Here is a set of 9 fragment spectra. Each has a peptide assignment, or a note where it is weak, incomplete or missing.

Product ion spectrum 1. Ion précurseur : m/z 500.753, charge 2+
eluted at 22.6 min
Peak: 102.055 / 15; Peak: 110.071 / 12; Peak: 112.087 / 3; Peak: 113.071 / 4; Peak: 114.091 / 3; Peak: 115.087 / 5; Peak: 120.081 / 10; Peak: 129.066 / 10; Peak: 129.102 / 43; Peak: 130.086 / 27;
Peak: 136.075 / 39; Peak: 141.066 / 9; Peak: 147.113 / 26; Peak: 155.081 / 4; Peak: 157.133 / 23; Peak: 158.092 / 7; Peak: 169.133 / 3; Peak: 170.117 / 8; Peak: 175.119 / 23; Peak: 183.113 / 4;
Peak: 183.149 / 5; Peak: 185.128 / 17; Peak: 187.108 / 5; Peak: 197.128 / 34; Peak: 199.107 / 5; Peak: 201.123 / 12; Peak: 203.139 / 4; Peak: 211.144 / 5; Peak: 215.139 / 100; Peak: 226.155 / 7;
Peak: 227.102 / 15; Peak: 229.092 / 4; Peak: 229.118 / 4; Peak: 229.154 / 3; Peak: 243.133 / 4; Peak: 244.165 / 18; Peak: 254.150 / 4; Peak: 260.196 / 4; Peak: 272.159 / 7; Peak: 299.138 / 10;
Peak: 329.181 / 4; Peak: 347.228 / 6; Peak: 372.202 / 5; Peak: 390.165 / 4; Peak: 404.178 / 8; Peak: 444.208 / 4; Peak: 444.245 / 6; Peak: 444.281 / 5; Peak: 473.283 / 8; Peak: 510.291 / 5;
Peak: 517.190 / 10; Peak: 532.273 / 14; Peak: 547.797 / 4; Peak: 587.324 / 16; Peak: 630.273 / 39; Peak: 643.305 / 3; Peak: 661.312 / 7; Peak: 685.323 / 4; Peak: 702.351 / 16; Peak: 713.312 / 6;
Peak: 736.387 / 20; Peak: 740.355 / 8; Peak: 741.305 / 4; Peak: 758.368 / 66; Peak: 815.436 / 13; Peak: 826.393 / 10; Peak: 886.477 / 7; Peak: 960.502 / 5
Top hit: ELPEYSLK and a sodium ion in place of a proton (+21.982 Da), position not fixed by the fragments (prob. 0.90)
Source protein: Vitamin D-binding protein (GC, F6T0P6)
Organism: Equus caballus
Observed mass: 999.491 Da
Fragment ions: 147.113 is y1 | 260.196 is y2 | 347.228 is y3 | 510.291 is y4 | 661.312 is y5 | 758.368 is y6 | 243.133 is b2 | 741.305 is b6 | 129.102 is y1-H2O | 130.086 is y1-NH3 | 643.305 is y5-H2O | 740.355 is y6-H2O | 102.055 is a1 | 215.139 is a2 | 713.312 is a6 | 136.075 is immonium Y

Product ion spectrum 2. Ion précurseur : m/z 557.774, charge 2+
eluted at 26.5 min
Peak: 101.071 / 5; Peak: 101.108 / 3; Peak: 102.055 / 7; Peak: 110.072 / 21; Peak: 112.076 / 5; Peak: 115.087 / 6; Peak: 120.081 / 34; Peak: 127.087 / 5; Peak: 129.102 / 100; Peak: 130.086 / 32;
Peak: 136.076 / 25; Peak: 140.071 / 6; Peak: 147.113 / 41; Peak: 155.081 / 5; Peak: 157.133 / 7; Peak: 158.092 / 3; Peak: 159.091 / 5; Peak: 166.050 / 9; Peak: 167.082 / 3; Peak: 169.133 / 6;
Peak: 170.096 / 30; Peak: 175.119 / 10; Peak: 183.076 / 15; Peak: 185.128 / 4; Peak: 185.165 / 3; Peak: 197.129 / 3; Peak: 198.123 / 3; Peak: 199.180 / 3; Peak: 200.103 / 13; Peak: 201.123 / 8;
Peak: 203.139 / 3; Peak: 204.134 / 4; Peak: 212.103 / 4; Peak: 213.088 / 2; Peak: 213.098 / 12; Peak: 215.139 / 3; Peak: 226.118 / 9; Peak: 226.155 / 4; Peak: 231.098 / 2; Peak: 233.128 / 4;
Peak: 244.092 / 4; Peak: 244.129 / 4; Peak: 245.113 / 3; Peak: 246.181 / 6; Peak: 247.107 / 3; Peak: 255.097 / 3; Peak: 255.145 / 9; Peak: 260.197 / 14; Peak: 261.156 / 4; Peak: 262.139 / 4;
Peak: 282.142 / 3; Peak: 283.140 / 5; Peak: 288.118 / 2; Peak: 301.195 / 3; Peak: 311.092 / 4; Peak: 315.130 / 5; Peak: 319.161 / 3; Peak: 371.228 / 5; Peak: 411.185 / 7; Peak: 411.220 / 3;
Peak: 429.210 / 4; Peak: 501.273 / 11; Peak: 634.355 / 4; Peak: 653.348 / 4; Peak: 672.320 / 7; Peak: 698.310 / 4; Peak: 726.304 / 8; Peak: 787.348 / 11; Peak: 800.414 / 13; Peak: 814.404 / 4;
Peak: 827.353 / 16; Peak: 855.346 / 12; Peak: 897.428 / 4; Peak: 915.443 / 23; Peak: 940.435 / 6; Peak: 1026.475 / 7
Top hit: AQDFLEELK with a sodium ion in place of a proton (+21.982 Da); the site is not settled (prob. 0.90)
Source protein: Thrombospondin-4 (THBS4, F7E0P3)
Organism: Equus caballus
Observed mass: 1113.533 Da
Fragment ions: 147.113 is y1 | 260.197 is y2 | 411.220 is y3 | 653.348 is y5 | 800.414 is y6 | 915.443 is y7 | 200.103 is b2 | 315.130 is b3 | 855.346 is b7 | 129.102 is y1-H2O | 130.086 is y1-NH3 | 897.428 is y7-H2O | 1026.475 is y8-NH3 | 183.076 is b2-NH3 | 827.353 is a7 | 101.071 is immonium Q | 101.108 is immonium K | 102.055 is immonium E | 120.081 is immonium F

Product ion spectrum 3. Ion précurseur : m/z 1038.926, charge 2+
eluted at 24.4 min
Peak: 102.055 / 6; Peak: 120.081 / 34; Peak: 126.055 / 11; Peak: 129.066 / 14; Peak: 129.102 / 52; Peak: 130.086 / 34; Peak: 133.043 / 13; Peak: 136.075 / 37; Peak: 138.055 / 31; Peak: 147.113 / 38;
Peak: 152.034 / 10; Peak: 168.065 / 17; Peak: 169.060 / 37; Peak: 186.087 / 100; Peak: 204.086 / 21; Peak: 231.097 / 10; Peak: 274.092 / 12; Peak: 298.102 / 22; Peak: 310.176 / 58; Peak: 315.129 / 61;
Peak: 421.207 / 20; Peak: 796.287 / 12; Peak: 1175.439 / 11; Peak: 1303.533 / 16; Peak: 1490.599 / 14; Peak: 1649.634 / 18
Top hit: GQELC[+57.0215]ADYSENTFTEYK and a sodium ion in place of a proton (+21.982 Da), position not fixed by the fragments (prob. 0.40)
Observed mass: 2075.837 Da
Fragment ions: 147.113 is y1 | 310.176 is y2 | 1303.533 is y10 | 1649.634 is y13 | 186.087 is b2 | 315.129 is b3 | 129.102 is y1-H2O | 130.086 is y1-NH3 | 421.207 is y3-H2O | 169.060 is b2-NH3 | 298.102 is b3-NH3 | 231.097 is TE internal | 102.055 is immonium E | 120.081 is immonium F | 133.043 is immonium C(cam) | 136.075 is immonium Y

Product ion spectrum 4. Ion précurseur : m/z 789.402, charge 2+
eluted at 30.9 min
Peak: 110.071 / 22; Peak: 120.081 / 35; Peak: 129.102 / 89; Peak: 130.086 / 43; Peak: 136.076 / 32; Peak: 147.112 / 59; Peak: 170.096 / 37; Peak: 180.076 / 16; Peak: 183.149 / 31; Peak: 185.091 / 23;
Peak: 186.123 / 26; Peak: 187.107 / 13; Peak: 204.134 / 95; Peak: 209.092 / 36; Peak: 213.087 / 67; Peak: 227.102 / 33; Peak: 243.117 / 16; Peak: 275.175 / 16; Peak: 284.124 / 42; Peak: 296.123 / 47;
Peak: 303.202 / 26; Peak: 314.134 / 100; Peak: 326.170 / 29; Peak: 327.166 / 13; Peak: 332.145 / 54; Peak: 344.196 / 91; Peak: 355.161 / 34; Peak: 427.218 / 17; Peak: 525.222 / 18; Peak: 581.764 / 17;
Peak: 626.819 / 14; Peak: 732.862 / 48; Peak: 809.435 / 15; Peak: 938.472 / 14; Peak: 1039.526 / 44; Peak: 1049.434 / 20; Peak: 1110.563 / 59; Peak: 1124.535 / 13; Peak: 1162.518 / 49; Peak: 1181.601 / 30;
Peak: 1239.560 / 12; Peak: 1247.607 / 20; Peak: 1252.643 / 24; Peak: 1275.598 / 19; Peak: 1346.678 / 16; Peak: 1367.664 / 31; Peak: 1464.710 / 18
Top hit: LPDAAATELEELVGK + a sodium ion in place of a proton (+21.982 Da) (site open) (prob. 0.90)
Source protein: Vitamin D-binding protein (GC, F6T0P6)
Organism: Equus caballus
Observed mass: 1576.789 Da
Fragment ions: 147.112 is y1 | 204.134 is y2 | 303.202 is y3 | 809.435 is y7 | 938.472 is y8 | 1039.526 is y9 | 1110.563 is y10 | 1181.601 is y11 | 1252.643 is y12 | 626.819 is y12(2+) | 1367.664 is y13 | 1464.710 is y14 | 732.862 is y14(2+) | 326.170 is b3 | 1162.518 is b11 | 1275.598 is b12 | 129.102 is y1-H2O | 130.086 is y1-NH3 | 186.123 is y2-H2O | 187.107 is y2-NH3 | 183.149 is a2 | 1247.607 is a12 | 185.091 is PD-CO internal | 213.087 is PD internal | 284.124 is PDA internal | 355.161 is PDAA internal

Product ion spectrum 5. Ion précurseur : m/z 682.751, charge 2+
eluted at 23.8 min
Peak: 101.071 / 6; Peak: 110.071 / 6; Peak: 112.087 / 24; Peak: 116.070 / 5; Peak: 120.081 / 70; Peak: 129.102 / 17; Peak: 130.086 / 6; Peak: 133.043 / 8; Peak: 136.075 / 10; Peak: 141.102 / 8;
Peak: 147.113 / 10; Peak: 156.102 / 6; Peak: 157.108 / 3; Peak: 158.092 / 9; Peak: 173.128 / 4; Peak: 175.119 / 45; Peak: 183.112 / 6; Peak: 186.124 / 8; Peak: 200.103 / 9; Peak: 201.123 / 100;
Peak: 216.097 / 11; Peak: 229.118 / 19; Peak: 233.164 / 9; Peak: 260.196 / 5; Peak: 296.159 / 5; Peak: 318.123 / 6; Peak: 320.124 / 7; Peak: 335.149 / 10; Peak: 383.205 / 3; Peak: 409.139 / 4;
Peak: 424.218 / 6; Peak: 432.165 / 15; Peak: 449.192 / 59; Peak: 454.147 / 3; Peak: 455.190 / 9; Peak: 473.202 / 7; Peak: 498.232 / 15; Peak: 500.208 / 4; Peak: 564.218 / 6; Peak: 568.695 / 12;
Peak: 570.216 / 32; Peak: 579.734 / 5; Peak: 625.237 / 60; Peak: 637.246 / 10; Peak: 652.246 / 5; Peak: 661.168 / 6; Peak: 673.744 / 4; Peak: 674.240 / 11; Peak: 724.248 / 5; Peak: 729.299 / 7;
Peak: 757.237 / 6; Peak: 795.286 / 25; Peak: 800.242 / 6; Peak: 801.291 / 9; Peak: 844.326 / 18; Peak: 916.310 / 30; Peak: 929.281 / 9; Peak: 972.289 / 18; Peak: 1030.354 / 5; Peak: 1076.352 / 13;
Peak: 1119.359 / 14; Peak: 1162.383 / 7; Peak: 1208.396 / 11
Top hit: DIFGDAC[+57.0215]DNC[+57.0215]R plus a sodium ion in place of a proton (+21.982 Da), site not determined (prob. 0.90)
Source protein: Thrombospondin-4 (THBS4, F7E0P3)
Organism: Equus caballus
Observed mass: 1363.487 Da
Fragment ions: 175.119 is y1 | 335.149 is y2 | 449.192 is y3 | 564.218 is y4 | 724.248 is y5 | 795.286 is y6 | 568.695 is y9(2+) | 625.237 is y10(2+) | 229.118 is b2 | 570.216 is b5 | 801.291 is b7 | 916.310 is b8 | 1030.354 is b9 | 157.108 is y1-H2O | 158.092 is y1-NH3 | 318.123 is y2-NH3 | 432.165 is y3-NH3 | 972.289 is y8-NH3 | 1119.359 is y9-NH3 | 201.123 is a2 | 673.744 is prec-H2O(2+) | 674.240 is prec-NH3(2+) | 455.190 is IFGD[+21.9819] internal | 112.087 is immonium R-NH3 | 120.081 is immonium F | 133.043 is immonium C(cam)

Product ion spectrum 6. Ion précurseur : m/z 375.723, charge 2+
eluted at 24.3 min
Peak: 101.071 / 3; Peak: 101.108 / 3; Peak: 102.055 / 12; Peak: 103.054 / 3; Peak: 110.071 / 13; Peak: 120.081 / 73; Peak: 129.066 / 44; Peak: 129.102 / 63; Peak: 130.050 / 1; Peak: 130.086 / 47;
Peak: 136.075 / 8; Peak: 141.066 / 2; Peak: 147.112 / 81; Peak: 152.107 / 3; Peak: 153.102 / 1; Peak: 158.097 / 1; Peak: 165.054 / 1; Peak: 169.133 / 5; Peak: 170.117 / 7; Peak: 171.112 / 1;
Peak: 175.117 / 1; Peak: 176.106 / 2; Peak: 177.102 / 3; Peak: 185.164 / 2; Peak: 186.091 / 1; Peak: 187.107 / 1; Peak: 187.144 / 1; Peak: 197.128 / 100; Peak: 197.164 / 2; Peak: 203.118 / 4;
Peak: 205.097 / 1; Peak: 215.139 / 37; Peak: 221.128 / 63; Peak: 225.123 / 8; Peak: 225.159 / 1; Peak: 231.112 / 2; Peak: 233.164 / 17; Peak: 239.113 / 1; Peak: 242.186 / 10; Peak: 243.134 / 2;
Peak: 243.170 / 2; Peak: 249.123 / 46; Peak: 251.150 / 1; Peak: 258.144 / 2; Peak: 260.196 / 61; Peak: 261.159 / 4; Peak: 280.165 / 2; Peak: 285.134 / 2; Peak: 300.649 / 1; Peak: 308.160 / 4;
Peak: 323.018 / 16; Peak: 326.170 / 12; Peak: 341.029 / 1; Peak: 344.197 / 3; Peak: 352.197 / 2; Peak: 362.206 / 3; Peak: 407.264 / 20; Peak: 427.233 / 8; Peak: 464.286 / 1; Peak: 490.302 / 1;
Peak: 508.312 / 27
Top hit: unknown
Observed mass: 749.431 Da

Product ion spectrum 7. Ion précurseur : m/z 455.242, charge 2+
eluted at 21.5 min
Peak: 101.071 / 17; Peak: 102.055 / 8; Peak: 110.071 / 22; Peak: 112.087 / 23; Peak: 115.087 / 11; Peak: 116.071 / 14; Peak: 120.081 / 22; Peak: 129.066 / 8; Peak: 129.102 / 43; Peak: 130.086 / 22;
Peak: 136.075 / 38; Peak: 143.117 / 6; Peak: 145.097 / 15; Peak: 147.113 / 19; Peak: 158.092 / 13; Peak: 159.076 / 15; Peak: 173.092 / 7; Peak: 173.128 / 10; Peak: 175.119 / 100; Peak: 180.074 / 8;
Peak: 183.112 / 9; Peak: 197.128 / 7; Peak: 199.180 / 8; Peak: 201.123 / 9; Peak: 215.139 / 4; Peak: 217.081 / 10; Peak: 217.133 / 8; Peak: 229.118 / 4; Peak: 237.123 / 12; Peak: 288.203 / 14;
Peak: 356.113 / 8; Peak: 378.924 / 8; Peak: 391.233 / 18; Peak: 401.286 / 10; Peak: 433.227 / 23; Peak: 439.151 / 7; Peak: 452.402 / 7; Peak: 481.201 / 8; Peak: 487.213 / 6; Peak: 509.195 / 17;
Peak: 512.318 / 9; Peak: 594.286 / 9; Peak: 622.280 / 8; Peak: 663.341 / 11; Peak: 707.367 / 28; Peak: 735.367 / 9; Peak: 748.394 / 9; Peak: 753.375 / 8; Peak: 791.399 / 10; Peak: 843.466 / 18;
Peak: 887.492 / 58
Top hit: TGAQELLR with a sodium ion in place of a proton (+21.982 Da); the site is not settled (prob. 0.90)
Source protein: Gelsolin (GSN, Q28372)
Organism: Equus caballus
Observed mass: 908.469 Da
Fragment ions: 175.119 is y1 | 288.203 is y2 | 401.286 is y3 | 159.076 is b2 | 509.195 is b5 | 622.280 is b6 | 735.367 is b7 | 158.092 is y1-NH3 | 663.341 is y5-NH3 | 791.399 is y7-NH3 | 481.201 is a5 | 594.286 is a6 | 707.367 is a7 | 101.071 is immonium Q | 112.087 is immonium R-NH3

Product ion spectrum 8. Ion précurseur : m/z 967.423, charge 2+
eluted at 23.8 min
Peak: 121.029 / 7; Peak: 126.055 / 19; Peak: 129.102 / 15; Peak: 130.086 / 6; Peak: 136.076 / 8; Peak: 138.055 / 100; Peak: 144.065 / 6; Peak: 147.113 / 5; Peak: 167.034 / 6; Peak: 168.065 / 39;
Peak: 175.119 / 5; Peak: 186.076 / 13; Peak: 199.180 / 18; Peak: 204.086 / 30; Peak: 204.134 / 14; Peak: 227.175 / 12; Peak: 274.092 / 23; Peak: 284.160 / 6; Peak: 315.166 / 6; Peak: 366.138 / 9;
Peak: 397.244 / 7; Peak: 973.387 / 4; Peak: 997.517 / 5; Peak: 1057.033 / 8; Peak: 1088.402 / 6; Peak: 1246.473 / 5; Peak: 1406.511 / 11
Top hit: LLSTLC[+57.0215]SADVC[+57.0215]QC[+57.0215]AEGK + a sodium ion in place of a proton (+21.982 Da) (site open) (prob. 0.40)
Observed mass: 1932.831 Da
Fragment ions: 147.113 is y1 | 204.134 is y2 | 973.387 is y8 | 1088.402 is y9 | 1246.473 is y11 | 1406.511 is y12 | 227.175 is b2 | 129.102 is y1-H2O | 130.086 is y1-NH3 | 397.244 is b4-H2O | 199.180 is a2

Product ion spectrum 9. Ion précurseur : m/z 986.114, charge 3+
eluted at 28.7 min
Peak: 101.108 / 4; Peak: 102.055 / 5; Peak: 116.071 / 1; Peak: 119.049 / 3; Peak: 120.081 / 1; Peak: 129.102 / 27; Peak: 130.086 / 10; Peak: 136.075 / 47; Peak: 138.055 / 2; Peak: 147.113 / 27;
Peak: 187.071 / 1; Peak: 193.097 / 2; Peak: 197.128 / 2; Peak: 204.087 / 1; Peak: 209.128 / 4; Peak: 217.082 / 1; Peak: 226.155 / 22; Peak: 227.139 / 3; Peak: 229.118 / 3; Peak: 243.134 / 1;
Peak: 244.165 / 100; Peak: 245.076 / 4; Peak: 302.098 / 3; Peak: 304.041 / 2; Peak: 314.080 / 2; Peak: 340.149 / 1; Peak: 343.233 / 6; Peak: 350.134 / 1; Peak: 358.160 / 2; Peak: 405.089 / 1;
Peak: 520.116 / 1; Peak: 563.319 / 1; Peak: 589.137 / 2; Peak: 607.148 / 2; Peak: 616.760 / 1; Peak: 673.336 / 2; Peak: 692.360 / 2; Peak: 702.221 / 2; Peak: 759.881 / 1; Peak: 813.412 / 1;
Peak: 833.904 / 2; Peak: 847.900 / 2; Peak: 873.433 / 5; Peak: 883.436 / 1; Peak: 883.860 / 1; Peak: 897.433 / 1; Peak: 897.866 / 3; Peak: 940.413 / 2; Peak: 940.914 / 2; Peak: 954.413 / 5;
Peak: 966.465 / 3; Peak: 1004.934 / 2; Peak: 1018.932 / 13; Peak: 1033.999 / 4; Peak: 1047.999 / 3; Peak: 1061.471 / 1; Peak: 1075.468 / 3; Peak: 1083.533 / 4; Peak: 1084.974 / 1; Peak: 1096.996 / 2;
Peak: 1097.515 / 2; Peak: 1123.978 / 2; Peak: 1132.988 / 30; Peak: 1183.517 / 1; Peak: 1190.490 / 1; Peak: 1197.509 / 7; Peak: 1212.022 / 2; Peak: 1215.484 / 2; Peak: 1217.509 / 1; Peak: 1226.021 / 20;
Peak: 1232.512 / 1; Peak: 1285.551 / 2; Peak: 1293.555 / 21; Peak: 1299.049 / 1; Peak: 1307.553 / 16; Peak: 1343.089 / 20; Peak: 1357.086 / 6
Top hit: C[+39.9949]C[+57.0215]TDSLAERRPC[+57.0215]FSALELDEGYVPK (prob. 0.90)
Mods: cyclised carbamidomethylation on C1, carbamidomethylation on C2 and carbamidomethylation on C12
Calculated monoisotopic mass: 2955.3201 Da
Intensity explained: 80%
Source protein: Albumin (ALB, P35747)
Organism: Equus caballus
Observed mass: 2955.320 Da
Residues the ladder does not order: C1-C2, L6-A7, E8-R10, P11-A15
Fragment ions: 147.113 is y1 | 244.165 is y2 | 343.233 is y3 | 563.319 is y5 | 692.360 is y6 | 1083.533 is y18(2+) | 304.041 is b2 | 405.089 is b3 | 520.116 is b4 | 607.148 is b5 | 1232.512 is b10 | 616.760 is b10(2+) | 897.866 is b15(2+) | 954.413 is b16(2+) | 1018.932 is b17(2+) | 1075.468 is b18(2+) | 1132.988 is b19(2+) | 1197.509 is b20(2+) | 1226.021 is b21(2+) | 1307.553 is b22(2+) | 1357.086 is b23(2+) | 129.102 is y1-H2O | 130.086 is y1-NH3 | 226.155 is y2-H2O | 227.139 is y2-NH3 | 589.137 is b5-H2O | 702.221 is b6-H2O | 1215.484 is b10-NH3 | 1123.978 is b19-H2O(2+) | 1217.509 is b21-NH3(2+) | 1299.049 is b22-NH3(2+) | 187.071 is EG internal | 197.128 is VP internal | 217.082 is TD internal | 229.118 is LD internal | 243.134 is LE internal | 245.076 is DE internal | 302.098 is DEG internal | 340.149 is ELD-H2O internal | 350.134 is EGY internal | 358.160 is ELD internal | 101.108 is immonium K | 102.055 is immonium E | 120.081 is immonium F | 136.075 is immonium Y

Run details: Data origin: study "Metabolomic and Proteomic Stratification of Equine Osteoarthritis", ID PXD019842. The sample analysed here came from Equus caballus. The protein sample was treated with trypsin for digestion. The peptides were measured on Q Exactive.